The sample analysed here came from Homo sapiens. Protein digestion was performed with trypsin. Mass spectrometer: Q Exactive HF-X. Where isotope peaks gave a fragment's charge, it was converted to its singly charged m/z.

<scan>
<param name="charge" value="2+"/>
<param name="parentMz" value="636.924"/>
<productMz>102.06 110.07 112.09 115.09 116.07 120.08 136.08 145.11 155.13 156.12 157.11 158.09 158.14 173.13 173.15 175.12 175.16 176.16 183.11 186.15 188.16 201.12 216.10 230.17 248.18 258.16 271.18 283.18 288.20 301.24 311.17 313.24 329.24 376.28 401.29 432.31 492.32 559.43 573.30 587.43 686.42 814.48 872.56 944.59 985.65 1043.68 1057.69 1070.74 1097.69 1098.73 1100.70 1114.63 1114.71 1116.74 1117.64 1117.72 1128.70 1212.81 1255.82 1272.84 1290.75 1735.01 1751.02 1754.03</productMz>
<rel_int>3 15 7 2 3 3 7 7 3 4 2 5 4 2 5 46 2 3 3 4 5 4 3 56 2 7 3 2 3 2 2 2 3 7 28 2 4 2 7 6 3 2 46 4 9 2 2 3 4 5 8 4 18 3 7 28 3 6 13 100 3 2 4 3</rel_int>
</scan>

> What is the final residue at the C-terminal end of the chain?
Arginine, written R.

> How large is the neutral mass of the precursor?
1271.833 Da; that is (m/z − 1.00728) times 2.

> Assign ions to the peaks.
175.12 -> y1+ +R; 288.20 -> y2+ +L; 401.29 -> y3+ +I; 686.42 -> y6+ +IGD; 587.43 -> b1+ +(+229.16)-K(+229.16); 872.56 -> b4+ +IGD; 985.65 -> b5+ +I; 1098.73 -> b6+ +L; 157.11 -> y1-H2O+; 158.09 -> y1-NH3+; 271.18 -> y2-NH3+; 559.43 -> a1+; 1070.74 -> a6+; 1272.84 -> parent+; 112.09 -> imm. R-NH3; 230.17 -> tag ion

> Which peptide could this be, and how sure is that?
(+229.16)-K(+229.16)IGDILR
Conf.: very likely, 90%